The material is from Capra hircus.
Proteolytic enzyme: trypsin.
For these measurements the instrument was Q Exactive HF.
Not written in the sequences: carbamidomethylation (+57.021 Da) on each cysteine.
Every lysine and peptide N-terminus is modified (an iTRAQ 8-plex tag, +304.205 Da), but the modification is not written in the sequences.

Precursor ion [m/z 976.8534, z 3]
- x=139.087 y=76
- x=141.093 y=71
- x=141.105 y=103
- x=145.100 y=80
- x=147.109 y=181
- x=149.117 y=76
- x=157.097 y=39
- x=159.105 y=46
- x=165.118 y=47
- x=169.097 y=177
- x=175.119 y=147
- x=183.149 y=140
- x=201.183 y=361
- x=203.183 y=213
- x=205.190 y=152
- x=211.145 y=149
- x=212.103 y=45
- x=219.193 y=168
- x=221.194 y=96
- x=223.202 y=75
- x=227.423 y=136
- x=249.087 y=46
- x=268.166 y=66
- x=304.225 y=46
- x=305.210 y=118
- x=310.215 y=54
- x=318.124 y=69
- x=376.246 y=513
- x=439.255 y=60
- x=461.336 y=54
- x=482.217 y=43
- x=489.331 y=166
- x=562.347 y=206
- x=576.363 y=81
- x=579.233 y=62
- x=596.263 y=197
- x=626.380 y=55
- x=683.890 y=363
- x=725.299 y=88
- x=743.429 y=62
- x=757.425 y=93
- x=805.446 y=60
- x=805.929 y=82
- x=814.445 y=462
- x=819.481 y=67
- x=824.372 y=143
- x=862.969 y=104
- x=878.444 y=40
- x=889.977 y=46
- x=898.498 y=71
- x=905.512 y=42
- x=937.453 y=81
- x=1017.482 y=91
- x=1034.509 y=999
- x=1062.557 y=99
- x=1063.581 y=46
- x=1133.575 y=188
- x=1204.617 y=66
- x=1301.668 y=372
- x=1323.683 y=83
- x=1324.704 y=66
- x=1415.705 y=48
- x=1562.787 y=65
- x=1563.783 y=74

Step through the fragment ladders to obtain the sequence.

For the precursor at m/z 976.8534 in charge state 3+, the neutral mass is 2927.538 Da.

Here is the y series, read from the C-terminus and starting from water plus a proton (19.018):
y1 175.119: +156.101 = R
y3 482.217: +307.098 = a gap (could be C(+57.02) + F, in either order)
y4 596.263: +114.046 = N
y5 725.299: +129.036 = E
y6 824.372: +99.073 = V
y7 937.453: +113.081 = L/I
y8 1034.509: +97.056 = P
y9 1133.575: +99.066 = V
y10 1204.617: +71.042 = A
y11 1301.668: +97.051 = P
y12 1415.705: +114.037 = N
y13 1562.787: +147.082 = F
From the last y ion up to MH+: 1365.76 = a gap that this step does not resolve

Beginning at a proton (1.007), read the b ions from the N-terminus:
b1 376.246: +375.239 = A with the terminal +304.21
b2 489.331: +113.085 = L/I
b3 576.363: +87.032 = S

Joining the ladders at b 576.363 and y 1562.787: 790.40 = a gap that this step does not resolve

Result: ALS{790.40}FNPAVPLVEN{307.098}R, incomplete where a mass is shown. L is written for L/I.

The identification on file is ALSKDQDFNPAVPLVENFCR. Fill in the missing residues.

The gap of 790.40 is K(+304.21)DQD, calculated 790.413.
The gap of 307.098 is FC(+57.02), calculated 307.099.
Its calculated mass is 2927.542 Da, and the precursor gives 2927.538.

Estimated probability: 99%
Assignments: 169.10 int PA; 175.12 y1; 183.15 int PL-CO; 211.15 int PL; 212.10 int NP; 268.17 int PAV; 305.21 tag ion; 318.12 y2-NH3; 376.25 b1; 439.26 int PLVE; 461.34 a2; 482.22 y3; 489.33 b2; 562.35 b5 2+; 576.36 b3; 579.23 y4-NH3; 596.26 y4; 626.38 b6 2+; 683.89 b7 2+; 725.30 y5; 757.43 b8 2+; 805.45 b9-H2O 2+; 805.93 b9-NH3 2+; 814.45 b9 2+; 824.37 y6; 862.97 b10 2+; 889.98 b11-NH3 2+; 898.50 b11 2+; 937.45 y7; 1017.48 y8-NH3; 1034.51 y8; 1133.58 y9; 1204.62 y10; 1301.67 y11; 1415.71 y12; 1562.79 y13; 1563.78 y13 isotope